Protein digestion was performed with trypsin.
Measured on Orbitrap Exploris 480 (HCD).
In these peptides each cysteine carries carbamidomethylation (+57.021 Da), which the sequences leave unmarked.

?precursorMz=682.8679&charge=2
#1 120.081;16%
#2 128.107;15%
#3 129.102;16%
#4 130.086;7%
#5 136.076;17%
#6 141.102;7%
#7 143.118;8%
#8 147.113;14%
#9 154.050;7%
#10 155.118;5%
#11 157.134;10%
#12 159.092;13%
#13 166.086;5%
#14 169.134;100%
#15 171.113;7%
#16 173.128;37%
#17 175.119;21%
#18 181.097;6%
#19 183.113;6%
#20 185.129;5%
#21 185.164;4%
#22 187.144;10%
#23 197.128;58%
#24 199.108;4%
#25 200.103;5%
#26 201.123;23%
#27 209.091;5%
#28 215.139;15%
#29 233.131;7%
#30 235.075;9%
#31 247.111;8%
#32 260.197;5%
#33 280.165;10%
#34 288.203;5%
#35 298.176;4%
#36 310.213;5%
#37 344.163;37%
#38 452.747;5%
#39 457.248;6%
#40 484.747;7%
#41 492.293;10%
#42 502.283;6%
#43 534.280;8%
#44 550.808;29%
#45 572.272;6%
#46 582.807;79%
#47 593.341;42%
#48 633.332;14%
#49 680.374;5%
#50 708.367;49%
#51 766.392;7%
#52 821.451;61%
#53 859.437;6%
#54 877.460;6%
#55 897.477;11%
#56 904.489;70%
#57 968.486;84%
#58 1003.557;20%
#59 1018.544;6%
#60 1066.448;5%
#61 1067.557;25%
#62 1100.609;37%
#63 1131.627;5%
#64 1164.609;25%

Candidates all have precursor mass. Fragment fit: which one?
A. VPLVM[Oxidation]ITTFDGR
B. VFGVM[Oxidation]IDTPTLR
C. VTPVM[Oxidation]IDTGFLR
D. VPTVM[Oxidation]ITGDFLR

Best fit: C
Count of matched b and y ions: 5 for A, 3 for B, 15 for C and 11 for D.

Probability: 99%
Peak assignments:
169.134: int PV-CO
968.486: y8
582.807: y10²⁺
904.489: y8-CH4SO
821.451: y7
197.128: int PV
708.367: y6
593.341: y5
173.128: a2
1100.609: y10-CH4SO
344.163: int PVM[Oxidation]
550.808: y10-CH4SO²⁺
1164.609: y10
1067.557: y9
201.123: b2
175.119: y1
1003.557: y9-CH4SO
120.081: imm(F)
633.332: y11²⁺
280.165: b3-H2O
492.293: y4
534.280: y9²⁺
247.111: int VM[Oxidation]
484.747: y8²⁺
171.113: int TP-CO
572.272: int PVM[Oxidation]ID
183.113: b2-H2O
457.248: int PVM[Oxidation]I
502.283: y9-CH4SO²⁺
181.097: int TP-H2O
452.747: y8-CH4SO²⁺
288.203: y2
199.108: int TP
298.176: b3